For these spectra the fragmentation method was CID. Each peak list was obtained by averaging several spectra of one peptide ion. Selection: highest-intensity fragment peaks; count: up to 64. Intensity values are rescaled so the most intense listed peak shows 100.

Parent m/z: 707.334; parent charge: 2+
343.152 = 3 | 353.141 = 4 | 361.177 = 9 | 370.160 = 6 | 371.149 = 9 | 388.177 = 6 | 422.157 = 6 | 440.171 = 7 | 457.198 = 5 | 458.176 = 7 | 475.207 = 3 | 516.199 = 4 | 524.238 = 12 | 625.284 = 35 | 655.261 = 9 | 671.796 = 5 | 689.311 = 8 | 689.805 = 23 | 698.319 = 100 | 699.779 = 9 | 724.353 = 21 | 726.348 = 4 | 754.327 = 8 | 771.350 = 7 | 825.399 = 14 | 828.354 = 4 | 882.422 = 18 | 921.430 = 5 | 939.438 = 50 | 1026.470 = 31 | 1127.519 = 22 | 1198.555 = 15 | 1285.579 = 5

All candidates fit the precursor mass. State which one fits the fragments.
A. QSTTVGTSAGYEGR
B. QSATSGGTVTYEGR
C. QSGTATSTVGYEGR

B, which is QSATSGGTVTYEGR.

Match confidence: 99%
Fragment assignments:
361.177  y3
371.149  b4-NH3
388.177  b4
457.198  b5-H2O
475.207  b5
524.238  y4
625.284  y5
698.319  parent-H2O++
724.353  y6
771.350  b9-H2O
825.399  y7
882.422  y8
921.430  y9-H2O
939.438  y9
1026.470  y10
1127.519  y11
1198.555  y12
1285.579  y13